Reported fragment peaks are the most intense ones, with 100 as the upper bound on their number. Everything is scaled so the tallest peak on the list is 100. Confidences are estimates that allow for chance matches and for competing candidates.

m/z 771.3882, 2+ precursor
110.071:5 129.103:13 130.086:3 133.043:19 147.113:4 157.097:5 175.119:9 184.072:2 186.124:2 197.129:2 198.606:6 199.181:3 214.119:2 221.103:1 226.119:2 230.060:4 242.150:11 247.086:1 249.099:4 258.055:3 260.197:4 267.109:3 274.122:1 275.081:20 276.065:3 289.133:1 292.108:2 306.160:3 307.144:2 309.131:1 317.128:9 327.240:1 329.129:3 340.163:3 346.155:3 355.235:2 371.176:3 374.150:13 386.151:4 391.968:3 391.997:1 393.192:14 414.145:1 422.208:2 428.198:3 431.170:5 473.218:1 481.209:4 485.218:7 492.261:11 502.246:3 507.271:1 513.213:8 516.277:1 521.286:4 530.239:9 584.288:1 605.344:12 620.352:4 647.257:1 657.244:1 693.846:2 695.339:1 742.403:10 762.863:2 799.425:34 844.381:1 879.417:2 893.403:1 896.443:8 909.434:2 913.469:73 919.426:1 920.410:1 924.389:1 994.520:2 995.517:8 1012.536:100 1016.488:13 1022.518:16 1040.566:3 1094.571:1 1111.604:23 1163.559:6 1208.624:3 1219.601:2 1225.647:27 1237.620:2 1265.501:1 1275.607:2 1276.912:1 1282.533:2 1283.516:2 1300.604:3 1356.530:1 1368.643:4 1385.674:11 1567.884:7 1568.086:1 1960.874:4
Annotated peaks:
110.071	immonium H
129.103	a2
133.043	immonium C(cam)
157.097	b2
175.119	y1
186.124	internal NV-CO
214.119	internal NV
247.086	internal C[+57.0215]N-CO
275.081	internal C[+57.0215]N
289.133	a3
306.160	y2
309.131	internal NGH
317.128	b3
374.150	internal VC[+57.0215]N
393.192	y3
414.145	b4-NH3
431.170	b4
473.218	internal VC[+57.0215]NV
492.261	y4
502.246	a5
513.213	b5-NH3
530.239	b5
605.344	y5
742.403	y6
799.425	y7
896.443	y8-NH3
913.469	y8
919.426	b9-H2O
920.410	b9-NH3
994.520	y9-H2O
995.517	y9-NH3
1012.536	y9
1094.571	y10-NH3
1111.604	y10
1208.624	y11-NH3
1225.647	y11
1368.643	y12-NH3
1385.674	y12
Shortlist:
1. GVC[+57.0215]NVVNGHLVSMR (prob. 99%)
Monoisotopic mass: 1540.7603 Da; Share of listed intensity explained: 71%; Bonds covered: 12 of 13; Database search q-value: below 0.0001; Neutral mass: 1540.762 Da; Residues the ladder does not order: G1-V2
Looks chimeric with: GAIIIC[+57.0215]NSDAHFPSHTISSC[+57.0215]K (3+, m/z 772.37): y1 147.113, b3 242.150, y2 307.144, b4 355.235, y4 481.209, y6 695.339, y9 1016.488, y10 1163.559, y11 1300.604, y17 1960.874

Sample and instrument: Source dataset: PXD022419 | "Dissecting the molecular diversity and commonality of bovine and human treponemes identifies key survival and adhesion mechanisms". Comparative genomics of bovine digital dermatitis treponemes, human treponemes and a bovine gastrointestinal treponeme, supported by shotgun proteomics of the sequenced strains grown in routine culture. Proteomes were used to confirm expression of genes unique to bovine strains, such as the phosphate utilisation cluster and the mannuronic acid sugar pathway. The protein sample was treated with trypsin for digestion. The spectra were recorded on Q Exactive.